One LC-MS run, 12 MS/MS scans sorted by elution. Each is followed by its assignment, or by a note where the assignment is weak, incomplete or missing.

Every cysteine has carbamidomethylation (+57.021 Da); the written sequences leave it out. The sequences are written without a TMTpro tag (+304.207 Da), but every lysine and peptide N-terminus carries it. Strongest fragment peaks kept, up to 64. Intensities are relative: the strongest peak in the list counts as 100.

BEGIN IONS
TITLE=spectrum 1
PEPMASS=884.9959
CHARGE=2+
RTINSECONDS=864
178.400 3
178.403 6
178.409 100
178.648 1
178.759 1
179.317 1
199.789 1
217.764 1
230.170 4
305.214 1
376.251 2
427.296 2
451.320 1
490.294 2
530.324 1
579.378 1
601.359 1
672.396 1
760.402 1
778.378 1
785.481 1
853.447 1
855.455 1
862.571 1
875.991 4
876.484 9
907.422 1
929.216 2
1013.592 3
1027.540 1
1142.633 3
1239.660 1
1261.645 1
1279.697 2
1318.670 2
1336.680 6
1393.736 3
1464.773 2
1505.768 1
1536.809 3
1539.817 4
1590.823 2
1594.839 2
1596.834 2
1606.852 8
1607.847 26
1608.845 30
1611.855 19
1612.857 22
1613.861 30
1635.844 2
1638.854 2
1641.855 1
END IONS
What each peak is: 305.214 tag ion, 376.251 b1, 451.320 y1, 490.294 b2, 579.378 y3, 862.571 y6, 875.991 parent-H2O^2+, 876.484 parent-NH3^2+, 907.422 b5, 1013.592 y7, 1142.633 y8, 1261.645 b9, 1279.697 y9, 1318.670 b10, 1393.736 y10
Assignment: ANHEEVLAAGK with a sodium ion in place of a proton (+21.982 Da); the site is not settled
Confidence: about even

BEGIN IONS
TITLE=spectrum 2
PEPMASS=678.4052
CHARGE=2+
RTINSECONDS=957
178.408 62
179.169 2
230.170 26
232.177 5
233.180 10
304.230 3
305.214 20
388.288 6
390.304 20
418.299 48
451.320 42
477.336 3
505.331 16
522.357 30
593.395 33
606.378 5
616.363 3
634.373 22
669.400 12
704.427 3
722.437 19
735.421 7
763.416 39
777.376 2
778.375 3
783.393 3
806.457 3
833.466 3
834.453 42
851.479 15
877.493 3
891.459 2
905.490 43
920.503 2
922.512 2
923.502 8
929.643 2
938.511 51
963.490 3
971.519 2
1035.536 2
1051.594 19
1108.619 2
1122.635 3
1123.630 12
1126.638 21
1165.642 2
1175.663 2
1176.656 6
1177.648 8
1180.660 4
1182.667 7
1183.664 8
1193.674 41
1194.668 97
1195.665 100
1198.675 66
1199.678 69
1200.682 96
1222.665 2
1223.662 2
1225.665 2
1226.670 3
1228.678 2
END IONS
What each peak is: 305.214 tag ion, 390.304 a1, 418.299 b1, 451.320 y1, 477.336 a2, 505.331 b2, 522.357 y2, 593.395 y3, 606.378 a3, 616.363 b3-H2O, 634.373 b3, 669.400 parent-H2O^2+, 704.427 y4-H2O, 722.437 y4, 735.421 a4, 763.416 b4, 806.457 a5, 833.466 y5-H2O, 834.453 b5, 851.479 y5, 877.493 a6, 905.490 b6, 920.503 y6-H2O, 938.511 y6
Assignment: LSEEAAK
Confidence: almost certain
Calculated monoisotopic mass: 1354.7953 Da | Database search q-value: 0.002

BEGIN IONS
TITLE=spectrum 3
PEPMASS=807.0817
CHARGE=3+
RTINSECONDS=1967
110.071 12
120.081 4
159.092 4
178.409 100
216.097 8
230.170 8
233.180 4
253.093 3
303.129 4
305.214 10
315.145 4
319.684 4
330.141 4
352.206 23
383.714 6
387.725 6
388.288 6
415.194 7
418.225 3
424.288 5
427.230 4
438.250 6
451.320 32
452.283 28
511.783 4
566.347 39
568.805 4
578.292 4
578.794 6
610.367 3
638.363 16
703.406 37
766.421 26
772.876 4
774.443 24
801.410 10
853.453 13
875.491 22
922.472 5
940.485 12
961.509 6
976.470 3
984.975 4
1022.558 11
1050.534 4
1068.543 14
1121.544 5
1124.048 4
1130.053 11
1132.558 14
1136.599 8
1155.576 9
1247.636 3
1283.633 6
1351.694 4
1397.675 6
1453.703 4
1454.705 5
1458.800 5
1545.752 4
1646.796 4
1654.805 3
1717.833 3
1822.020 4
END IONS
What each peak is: 110.071 imm. H, 120.081 imm. F, 159.092 imm. W, 216.097 int(QS), 253.093 int(HD), 303.129 int(QSS), 305.214 tag ion, 315.145 int(WQ), 330.141 int(SQN), 352.206 y3^2+, 387.725 y4^2+, 424.288 a1, 438.250 y5^2+, 451.320 y1, 452.283 b1, 511.783 y6^2+, 566.347 y2, 568.805 y7^2+, 610.367 a2, 638.363 b2, 703.406 y3, 766.421 b3, 774.443 y4, 801.410 parent-NH3^3+, 853.453 b4, 875.491 y5, 922.472 b5-H2O, 940.485 b5, 1022.558 y6, 1050.534 b6-H2O, 1068.543 b6, 1136.599 y7, 1155.576 b7, 1247.636 y8-NH3, 1283.633 b8, 1351.694 y9, 1397.675 b9
Assignment: FWQSSQSQNFTAHDK
Confidence: almost certain
Calculated monoisotopic mass: 2418.2214 Da | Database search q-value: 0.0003

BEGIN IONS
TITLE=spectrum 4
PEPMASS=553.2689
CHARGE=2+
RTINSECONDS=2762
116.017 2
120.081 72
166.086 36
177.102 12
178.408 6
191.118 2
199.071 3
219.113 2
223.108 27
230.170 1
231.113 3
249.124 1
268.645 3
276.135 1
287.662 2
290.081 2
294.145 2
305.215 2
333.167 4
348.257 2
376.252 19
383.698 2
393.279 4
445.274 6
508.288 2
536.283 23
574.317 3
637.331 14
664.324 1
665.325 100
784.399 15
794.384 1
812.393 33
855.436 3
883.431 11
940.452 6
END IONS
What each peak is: 120.081 imm. F, 166.086 y1, 191.118 int(FA-CO), 219.113 int(FA), 223.108 y2, 276.135 y3-H2O, 290.081 int(CE), 294.145 y3, 305.215 tag ion, 348.257 a1, 376.252 b1, 508.288 a2, 536.283 b2, 637.331 a3, 665.325 b3, 784.399 a4, 794.384 b4-H2O, 812.393 b4, 855.436 a5, 883.431 b5, 940.452 b6
Assignment: ACEFAGF
Confidence: almost certain
Calculated monoisotopic mass: 1104.5235 Da | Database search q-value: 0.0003

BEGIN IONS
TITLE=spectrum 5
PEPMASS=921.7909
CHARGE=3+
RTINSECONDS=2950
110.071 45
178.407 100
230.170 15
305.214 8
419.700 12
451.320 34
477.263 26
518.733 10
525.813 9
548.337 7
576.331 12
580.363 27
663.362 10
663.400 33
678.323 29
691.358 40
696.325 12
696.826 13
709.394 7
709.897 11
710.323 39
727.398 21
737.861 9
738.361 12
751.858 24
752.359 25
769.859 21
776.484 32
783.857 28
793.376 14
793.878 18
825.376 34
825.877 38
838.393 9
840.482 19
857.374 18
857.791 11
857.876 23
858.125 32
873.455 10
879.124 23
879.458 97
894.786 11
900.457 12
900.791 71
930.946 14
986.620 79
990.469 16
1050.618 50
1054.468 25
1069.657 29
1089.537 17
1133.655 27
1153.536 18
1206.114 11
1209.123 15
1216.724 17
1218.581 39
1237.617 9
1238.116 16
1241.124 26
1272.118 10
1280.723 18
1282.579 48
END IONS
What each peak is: 110.071 imm. H, 305.214 tag ion, 451.320 y1, 477.263 b2, 548.337 a3, 576.331 b3, 580.363 y2, 663.362 a4, 691.358 b4, 710.323 b10^2+, 783.857 b11^2+, 838.393 b5, 900.457 parent-CH4SO^3+, 990.469 b7-CH4SO, 1054.468 b7, 1089.537 b8-CH4SO, 1153.536 b8, 1218.581 b9-CH4SO, 1282.579 b9
Assignment: GDVDM[+15.9949]SEVEHFMPILM[+31.9898]EK
Confidence: about even
Also possible: GDVDM[+15.9949]SEVEHFM[+31.9898]PILMEK [less likely]
Same sequence; the site is what is uncertain.

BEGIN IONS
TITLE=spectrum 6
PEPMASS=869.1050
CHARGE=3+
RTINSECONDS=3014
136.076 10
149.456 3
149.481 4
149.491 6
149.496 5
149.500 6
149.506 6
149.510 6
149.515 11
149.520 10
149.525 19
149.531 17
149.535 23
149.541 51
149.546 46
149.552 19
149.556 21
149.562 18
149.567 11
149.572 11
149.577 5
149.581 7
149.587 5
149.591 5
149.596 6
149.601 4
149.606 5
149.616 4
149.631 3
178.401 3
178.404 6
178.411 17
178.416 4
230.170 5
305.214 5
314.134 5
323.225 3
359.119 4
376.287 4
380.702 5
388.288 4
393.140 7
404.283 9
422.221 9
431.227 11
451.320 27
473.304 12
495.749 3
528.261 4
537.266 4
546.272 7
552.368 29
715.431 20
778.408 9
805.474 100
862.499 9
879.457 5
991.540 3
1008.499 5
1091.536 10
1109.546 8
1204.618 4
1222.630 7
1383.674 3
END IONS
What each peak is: 136.076 imm. Y, 305.214 tag ion, 359.119 int(NDE), 376.287 a1, 393.140 int(YND), 404.283 b1, 451.320 y1, 552.368 y2, 715.431 y3, 778.408 b4, 862.499 y4, 879.457 b5, 991.540 y5, 1008.499 b6, 1091.536 b7-H2O, 1109.546 b7, 1204.618 b8-H2O, 1222.630 b8, 1383.674 y8
Assignment: VCP[+15.9949]TTETIYNDEFYTK
Confidence: more likely than not

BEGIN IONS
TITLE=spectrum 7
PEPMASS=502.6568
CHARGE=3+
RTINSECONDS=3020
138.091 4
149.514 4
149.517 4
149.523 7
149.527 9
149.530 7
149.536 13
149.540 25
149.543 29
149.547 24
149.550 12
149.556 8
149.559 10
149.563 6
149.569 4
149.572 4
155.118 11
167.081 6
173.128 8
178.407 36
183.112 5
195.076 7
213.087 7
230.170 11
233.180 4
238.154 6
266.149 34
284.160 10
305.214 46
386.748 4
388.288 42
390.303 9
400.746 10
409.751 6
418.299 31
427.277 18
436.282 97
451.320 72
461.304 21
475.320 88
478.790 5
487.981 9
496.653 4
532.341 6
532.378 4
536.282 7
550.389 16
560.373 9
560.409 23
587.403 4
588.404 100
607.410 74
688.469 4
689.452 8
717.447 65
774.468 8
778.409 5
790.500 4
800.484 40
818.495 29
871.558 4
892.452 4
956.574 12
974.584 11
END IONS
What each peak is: none
Assignment: no confident match

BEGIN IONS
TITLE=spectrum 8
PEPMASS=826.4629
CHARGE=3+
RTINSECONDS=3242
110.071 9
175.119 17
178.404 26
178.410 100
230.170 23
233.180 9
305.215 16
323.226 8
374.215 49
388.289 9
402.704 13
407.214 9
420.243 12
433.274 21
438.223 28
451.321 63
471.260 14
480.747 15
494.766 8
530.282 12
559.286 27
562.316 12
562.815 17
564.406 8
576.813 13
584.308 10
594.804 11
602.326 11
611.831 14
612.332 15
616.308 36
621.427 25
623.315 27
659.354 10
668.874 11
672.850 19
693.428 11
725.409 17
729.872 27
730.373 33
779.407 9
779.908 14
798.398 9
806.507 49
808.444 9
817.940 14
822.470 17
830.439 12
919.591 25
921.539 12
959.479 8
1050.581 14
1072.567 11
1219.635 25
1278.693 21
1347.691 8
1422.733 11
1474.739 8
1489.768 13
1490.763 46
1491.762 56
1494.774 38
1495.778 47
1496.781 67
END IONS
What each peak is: 110.071 imm. H, 305.215 tag ion, 402.704 b4^2+, 438.223 b5^2+, 451.321 y1, 494.766 b6^2+, 559.286 b7^2+, 564.406 y2, 616.308 b8^2+, 621.427 y3, 672.850 b9^2+, 729.872 b10^2+, 730.373 b10^2+ 13C, 779.407 b11^2+, 779.908 b11^2+ 13C, 806.507 y5, 919.591 y6
Assignment: M[+15.9949]THNALENINVIGQGLK selected as M+1
Confidence: about even
Also possible: M[+15.9949]THNALENIN[+0.9840]VIGQGLK [less likely]
Deamidation and a 13C precursor both add about 1 Da.

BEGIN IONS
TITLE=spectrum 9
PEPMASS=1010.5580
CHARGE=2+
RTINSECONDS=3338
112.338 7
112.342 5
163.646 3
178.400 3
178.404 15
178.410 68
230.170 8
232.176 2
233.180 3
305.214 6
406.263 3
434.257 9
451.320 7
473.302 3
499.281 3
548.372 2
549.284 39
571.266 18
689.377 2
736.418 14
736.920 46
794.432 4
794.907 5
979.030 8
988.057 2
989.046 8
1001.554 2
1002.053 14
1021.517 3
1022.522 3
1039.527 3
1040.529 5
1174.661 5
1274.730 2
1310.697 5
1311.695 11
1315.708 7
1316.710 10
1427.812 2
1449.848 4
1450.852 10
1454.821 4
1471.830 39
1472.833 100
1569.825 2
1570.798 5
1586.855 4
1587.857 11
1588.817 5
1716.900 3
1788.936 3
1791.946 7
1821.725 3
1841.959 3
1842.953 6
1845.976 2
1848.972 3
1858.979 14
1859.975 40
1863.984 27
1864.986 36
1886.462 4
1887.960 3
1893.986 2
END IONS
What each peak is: none
Assignment: unknown

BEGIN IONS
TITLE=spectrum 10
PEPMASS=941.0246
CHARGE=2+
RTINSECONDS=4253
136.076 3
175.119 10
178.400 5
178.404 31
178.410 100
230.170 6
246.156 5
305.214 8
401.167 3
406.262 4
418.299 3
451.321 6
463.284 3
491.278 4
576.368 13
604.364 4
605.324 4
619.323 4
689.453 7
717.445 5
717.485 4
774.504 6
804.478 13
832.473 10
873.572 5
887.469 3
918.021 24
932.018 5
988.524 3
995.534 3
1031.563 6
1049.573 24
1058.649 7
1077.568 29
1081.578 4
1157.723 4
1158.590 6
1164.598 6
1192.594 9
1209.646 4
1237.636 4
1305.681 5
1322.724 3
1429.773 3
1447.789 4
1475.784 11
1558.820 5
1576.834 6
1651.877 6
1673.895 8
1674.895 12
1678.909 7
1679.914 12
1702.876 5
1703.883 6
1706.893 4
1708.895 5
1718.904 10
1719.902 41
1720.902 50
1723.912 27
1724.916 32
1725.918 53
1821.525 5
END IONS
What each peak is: 136.076 imm. Y, 175.119 y1, 246.156 y2, 305.214 tag ion, 406.262 b1, 463.284 b2, 576.368 b3, 689.453 b4, 804.478 b5, 932.018 parent-H2O^2+, 1077.568 y9, 1081.578 b7, 1192.594 y10, 1209.646 b8, 1305.681 y11, 1322.724 b9, 1475.784 y13
Assignment: TGLIDYNQLALT[+27.9949]AR
Confidence: highly likely
Calculated monoisotopic mass: 1880.0328 Da | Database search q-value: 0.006

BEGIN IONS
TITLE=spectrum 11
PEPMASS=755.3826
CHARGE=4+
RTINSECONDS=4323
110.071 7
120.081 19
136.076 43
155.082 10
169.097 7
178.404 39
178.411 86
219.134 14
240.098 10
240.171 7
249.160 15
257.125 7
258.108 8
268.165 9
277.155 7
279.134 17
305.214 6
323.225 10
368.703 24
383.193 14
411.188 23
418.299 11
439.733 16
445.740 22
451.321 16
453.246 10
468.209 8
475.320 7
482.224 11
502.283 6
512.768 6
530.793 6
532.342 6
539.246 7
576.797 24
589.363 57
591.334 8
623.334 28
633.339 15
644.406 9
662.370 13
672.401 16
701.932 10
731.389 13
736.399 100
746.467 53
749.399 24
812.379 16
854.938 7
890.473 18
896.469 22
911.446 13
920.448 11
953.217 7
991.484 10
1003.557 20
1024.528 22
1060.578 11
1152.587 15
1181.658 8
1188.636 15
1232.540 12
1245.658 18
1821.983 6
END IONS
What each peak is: 136.076 imm. Y, 219.134 y2, 268.165 int(PGL), 305.214 tag ion, 383.193 int(PAVD), 411.188 int(PPTD), 418.299 b1, 453.246 int(PGLGQ), 475.320 b2, 482.224 int(PPTDA), 532.342 b3, 589.363 b4, 672.401 b5-CH4SO, 736.399 b5, 890.473 b7, 1003.557 b8, 1060.578 b9, 1181.658 b11-CH4SO, 1188.636 b10, 1245.658 b11
Assignment: LGGGM[+15.9949]PGLGQGPPTDAPAVDTAEQVYIS
Confidence: highly likely
Calculated monoisotopic mass: 3017.4977 Da | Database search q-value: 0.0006

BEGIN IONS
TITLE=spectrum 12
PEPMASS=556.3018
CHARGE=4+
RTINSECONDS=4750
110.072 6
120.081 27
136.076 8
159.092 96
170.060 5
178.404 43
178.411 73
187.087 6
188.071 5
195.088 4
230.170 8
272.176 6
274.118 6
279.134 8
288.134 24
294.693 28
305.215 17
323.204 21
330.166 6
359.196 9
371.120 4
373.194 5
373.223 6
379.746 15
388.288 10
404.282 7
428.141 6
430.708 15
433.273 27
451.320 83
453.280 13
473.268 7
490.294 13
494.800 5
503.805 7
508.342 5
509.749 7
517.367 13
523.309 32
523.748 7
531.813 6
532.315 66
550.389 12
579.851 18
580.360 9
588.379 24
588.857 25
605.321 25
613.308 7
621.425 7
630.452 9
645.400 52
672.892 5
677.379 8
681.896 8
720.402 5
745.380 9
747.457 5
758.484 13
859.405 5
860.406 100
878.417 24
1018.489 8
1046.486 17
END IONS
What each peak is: 110.072 imm. H, 120.081 imm. F, 159.092 imm. W, 195.088 int(GH), 294.693 y2^2+, 305.215 tag ion, 323.204 y3^2+, 371.120 int(DT[-18.0106]GD), 379.746 y4^2+, 433.273 b1, 451.320 y1, 453.280 y5^2+, 473.268 b2-NH3, 490.294 b2, 494.800 y6-H2O^2+, 503.805 y6^2+, 523.309 y7-H2O^2+, 532.315 y7^2+, 579.851 y8-H2O^2+, 588.379 y2, 588.857 y8^2+, 605.321 b3, 645.400 y3, 672.892 y9-H2O^2+, 681.896 y9^2+, 745.380 b5, 758.484 y4, 860.406 b6, 1018.489 a7, 1046.486 b7
Assignment: QGDT[-18.0106]GDWIGTFLGHK
Confidence: more likely than not
Also possible: QGDTGD[-18.0106]WIGTFLGHK [less likely]
Same sequence; the site is what is uncertain.

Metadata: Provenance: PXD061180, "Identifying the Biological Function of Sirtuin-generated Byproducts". Sample from Homo sapiens. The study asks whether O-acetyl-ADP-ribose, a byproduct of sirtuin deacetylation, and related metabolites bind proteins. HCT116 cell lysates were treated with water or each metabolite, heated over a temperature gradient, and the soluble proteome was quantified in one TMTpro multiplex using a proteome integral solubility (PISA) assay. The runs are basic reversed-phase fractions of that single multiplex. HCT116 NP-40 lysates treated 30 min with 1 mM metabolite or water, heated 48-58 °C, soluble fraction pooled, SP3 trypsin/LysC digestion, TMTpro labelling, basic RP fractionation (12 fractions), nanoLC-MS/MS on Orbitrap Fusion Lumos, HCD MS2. Sample conditions: strain: HCT116; material: cell lysate; extract: soluble fraction after 48-58 °C heat gradient; multiplexed treatments: water control, O-acetyl-ADP-ribose, ADP-ribose, nicotinamide, NAD, AMP (1 mM each). Digestion: trypsin. Instrument: Orbitrap Fusion Lumos (fragmentation by HCD).